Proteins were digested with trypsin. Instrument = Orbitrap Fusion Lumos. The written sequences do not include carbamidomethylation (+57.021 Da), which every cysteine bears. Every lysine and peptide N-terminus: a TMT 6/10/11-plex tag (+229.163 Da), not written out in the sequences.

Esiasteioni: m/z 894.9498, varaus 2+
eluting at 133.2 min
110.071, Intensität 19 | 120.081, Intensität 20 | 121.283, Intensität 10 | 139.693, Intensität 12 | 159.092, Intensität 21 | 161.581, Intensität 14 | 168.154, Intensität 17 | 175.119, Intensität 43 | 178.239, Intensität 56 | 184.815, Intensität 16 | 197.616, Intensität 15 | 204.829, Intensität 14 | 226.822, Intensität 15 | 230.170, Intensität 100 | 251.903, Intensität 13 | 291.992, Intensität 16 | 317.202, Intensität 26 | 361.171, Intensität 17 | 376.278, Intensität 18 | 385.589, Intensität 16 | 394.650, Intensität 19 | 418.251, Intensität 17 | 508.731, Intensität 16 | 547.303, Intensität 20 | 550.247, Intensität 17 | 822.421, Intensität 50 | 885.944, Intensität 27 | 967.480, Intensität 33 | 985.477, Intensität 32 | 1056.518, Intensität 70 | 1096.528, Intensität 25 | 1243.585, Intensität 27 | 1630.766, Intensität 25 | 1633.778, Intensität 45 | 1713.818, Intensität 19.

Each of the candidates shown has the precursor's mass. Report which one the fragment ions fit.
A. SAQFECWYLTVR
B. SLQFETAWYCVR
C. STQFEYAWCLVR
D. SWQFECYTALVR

Answer C: STQFEYAWCLVR.

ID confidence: near certain, 99%
Fragment matches:
  120.081 immonium F
  159.092 immonium W
  175.119 y1
  230.170 cleaved tag
  317.202 b1
  418.251 b2
  547.303 y4
  822.421 b5
  885.944 prec-H2O++
  967.480 y7
  985.477 b6
  1056.518 b7
  1096.528 y8
  1243.585 y9